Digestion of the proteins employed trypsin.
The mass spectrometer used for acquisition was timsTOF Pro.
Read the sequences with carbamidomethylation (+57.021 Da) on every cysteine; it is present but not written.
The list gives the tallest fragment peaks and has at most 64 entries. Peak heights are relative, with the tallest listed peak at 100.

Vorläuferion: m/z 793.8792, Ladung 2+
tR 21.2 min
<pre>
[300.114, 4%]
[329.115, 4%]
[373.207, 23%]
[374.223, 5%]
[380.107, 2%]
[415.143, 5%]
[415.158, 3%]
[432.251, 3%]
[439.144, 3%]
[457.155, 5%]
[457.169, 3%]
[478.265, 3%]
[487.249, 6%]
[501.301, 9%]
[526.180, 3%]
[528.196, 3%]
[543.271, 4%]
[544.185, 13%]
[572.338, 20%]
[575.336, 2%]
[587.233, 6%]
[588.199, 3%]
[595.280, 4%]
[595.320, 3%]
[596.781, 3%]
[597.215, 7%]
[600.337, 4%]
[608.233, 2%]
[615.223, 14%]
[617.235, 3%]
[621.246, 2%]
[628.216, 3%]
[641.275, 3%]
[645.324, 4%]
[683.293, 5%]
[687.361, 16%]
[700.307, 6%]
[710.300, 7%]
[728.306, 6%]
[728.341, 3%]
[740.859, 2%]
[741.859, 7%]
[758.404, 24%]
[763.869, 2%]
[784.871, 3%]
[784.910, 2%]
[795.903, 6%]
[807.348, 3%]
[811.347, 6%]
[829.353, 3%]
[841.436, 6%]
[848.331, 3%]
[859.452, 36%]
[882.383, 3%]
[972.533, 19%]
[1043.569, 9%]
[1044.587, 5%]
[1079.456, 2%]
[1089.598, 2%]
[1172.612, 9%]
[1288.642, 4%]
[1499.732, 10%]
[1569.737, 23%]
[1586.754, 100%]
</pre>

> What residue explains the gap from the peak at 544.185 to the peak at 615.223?
The residue mass of alanine (A) is 71.037, which matches the gap of 71.038.

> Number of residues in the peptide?
It contains 15 residues.

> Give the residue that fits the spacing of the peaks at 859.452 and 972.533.
The separation is 113.081, consistent with leucine or isoleucine (L/I) at residue mass 113.084.

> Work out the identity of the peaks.
373.207 is y(3); 501.301 is y(4); 572.338 is y(5); 687.361 is y(6); 758.404 is y(7); 859.452 is y(8); 972.533 is y(9); 1043.569 is y(10); 1172.612 is y(11); 300.114 is b(3); 415.143 is b(4); 544.185 is b(5); 615.223 is b(6); 728.306 is b(7); 829.353 is b(8); 841.436 is y(8)-H2O; 526.180 is b(5)-H2O; 597.215 is b(6)-H2O; 710.300 is b(7)-H2O; 811.347 is b(8)-H2O; 882.383 is b(9)-H2O; 700.307 is a(7); 784.871 is parent-H2O(2+); 1586.754 is parent; 457.155 is internal PDDE; 641.275 is internal PDDEAL

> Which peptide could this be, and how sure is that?
SPDDEALTADAKPEK (confidence 99%)